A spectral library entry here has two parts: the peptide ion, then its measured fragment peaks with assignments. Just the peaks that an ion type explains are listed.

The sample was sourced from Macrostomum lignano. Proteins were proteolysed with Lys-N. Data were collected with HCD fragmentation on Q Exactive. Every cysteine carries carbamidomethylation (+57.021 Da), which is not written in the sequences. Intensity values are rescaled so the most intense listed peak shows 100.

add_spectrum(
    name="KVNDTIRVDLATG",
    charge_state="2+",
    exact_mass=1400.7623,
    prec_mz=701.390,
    peaks={101.108: (18, "a1"), 159.077: (15, "y2-H2O"), 173.093: (24, "internal AT"), 177.087: (65, "y2"), 210.161: (14, "b2-H2O"), 228.171: (20, "b2"), 230.114: (10, "y3-H2O"), 457.241: (17, "b4"), 512.777: (12, "b9-NH3²⁺"), 521.289: (58, "b9²⁺"), 577.832: (22, "b10²⁺"), 613.350: (31, "b11²⁺"), 663.874: (12, "b12²⁺"), 692.386: (14, "parent-H2O²⁺"), 692.882: (16, "parent-NH3²⁺"), 731.407: (10, "y7"), 844.491: (10, "y8"), 945.539: (34, "y9"), 1041.571: (19, "b9"), 1060.568: (20, "y10"), 1154.658: (10, "b10"), 1174.609: (100, "y11"), 1225.694: (17, "b11"), 1273.678: (46, "y12")}
)
How sure: near certain, 99%

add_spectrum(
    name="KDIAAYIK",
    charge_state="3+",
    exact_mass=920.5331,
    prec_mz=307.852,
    peaks={101.108: (6, "a1"), 129.103: (57, "y1-H2O"), 130.087: (39, "y1-NH3"), 136.076: (100, "imm(Y)"), 147.113: (64, "y1"), 207.113: (22, "internal AY-CO"), 226.119: (19, "b2-H2O"), 227.103: (10, "b2-NH3"), 235.108: (19, "internal AY"), 242.187: (6, "y2-H2O"), 244.130: (39, "b2"), 249.160: (30, "internal YI-CO"), 260.197: (37, "y2"), 277.155: (4, "internal YI"), 329.219: (6, "a3"), 339.203: (17, "b3-H2O"), 340.187: (5, "b3-NH3"), 357.214: (44, "b3"), 400.256: (5, "a4"), 410.240: (5, "b4-H2O"), 423.261: (19, "y3"), 428.251: (23, "b4"), 494.298: (17, "y4"), 499.288: (5, "b5")}
)
How sure: near certain, 99%

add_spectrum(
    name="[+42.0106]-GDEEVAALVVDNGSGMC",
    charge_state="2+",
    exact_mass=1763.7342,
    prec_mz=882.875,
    peaks={102.056: (11, "imm(E)"), 104.053: (10, "imm(M)"), 133.043: (15, "imm(C(cam))"), 179.049: (100, "y1"), 215.067: (14, "b2"), 241.082: (5, "internal EE-H2O"), 245.077: (25, "internal DE"), 256.165: (6, "internal AAL"), 259.093: (16, "internal EE"), 310.089: (18, "y2"), 316.115: (5, "a3"), 326.099: (4, "b3-H2O"), 344.109: (57, "b3"), 355.235: (6, "internal VAAL"), 356.108: (6, "internal DEE-H2O"), 367.111: (9, "y3"), 374.120: (12, "internal DEE"), 455.142: (10, "b4-H2O"), 473.152: (86, "b4"), 511.165: (5, "y5"), 544.226: (4, "a5"), 554.211: (8, "b5-H2O"), 572.221: (68, "b5"), 643.258: (69, "b6"), 714.295: (47, "b7"), 827.380: (14, "b8")}
)
How sure: near certain, 99%

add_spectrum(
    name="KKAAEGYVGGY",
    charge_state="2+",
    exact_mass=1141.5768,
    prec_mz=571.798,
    peaks={102.056: (6, "imm(E)"), 115.051: (4, "internal GG"), 129.103: (40, "internal VG-CO"), 136.076: (68, "imm(Y)"), 157.098: (4, "internal VG"), 182.082: (100, "y1"), 214.119: (4, "internal VGG"), 221.093: (7, "y2-H2O"), 239.103: (42, "y2"), 257.198: (7, "b2"), 296.124: (17, "y3"), 328.234: (3, "b3"), 395.193: (6, "y4"), 399.272: (4, "b4"), 528.316: (6, "b5"), 585.338: (4, "b6"), 748.401: (19, "b7"), 819.474: (4, "a8"), 847.469: (17, "b8"), 904.491: (9, "b9"), 961.513: (8, "b10")}
)
How sure: near certain, 99%